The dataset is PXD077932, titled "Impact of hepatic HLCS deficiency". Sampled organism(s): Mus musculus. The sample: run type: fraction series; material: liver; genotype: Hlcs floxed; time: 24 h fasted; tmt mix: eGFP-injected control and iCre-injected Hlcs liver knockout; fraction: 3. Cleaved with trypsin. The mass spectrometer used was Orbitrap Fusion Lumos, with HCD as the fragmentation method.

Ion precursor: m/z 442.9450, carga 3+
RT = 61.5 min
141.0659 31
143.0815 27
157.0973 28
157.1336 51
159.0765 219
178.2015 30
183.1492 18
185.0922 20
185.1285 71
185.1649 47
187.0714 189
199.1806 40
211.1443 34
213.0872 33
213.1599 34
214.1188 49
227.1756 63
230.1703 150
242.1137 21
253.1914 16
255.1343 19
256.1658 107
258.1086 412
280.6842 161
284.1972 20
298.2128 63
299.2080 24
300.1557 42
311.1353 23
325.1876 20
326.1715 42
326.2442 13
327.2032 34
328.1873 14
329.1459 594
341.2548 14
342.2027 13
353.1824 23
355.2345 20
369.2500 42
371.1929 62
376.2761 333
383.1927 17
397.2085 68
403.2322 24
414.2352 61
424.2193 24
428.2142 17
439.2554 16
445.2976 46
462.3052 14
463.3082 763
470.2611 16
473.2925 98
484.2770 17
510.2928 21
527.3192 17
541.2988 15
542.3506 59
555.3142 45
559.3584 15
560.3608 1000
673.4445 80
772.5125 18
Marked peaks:
376.2761,y(1)
463.3082,y(2)
560.3608,y(3)
280.6842,y(3)^2+
673.4445,y(4)
772.5125,y(5)
187.0714,b(2)
258.1086,b(3)
329.1459,b(4)
555.3142,b(6)
445.2976,y(2)-H2O
542.3506,y(3)-H2O
311.1353,b(4)-H2O
424.2193,b(5)-H2O
159.0765,a(2)
527.3192,a(6)
143.0815,AA internal
157.0973,PS-CO internal
157.1336,AI-CO internal
183.1492,LP-CO internal
185.0922,PS internal
185.1285,AI internal
185.1649,LV-CO internal
199.1806,IL-CO internal
211.1443,LP internal
213.1599,LV internal
214.1188,AAA internal
227.1756,IL internal
256.1658,AAI internal
298.2128,AIL internal
326.2442,ILV internal
327.2032,AAAI internal
369.2500,AAIL internal
230.1703,whole tag
Peptide matches: {"DAAAILVLPSK[+229.1629]": "99%"}
Mods: a TMT 6/10/11-plex tag on K11; Precursor error: +0.8 ppm; Share of listed intensity explained: 85%; From protein: Long-chain fatty acid transport protein 5 (Slc27a5, Q4LDG0); Order taken from the database: D1-A2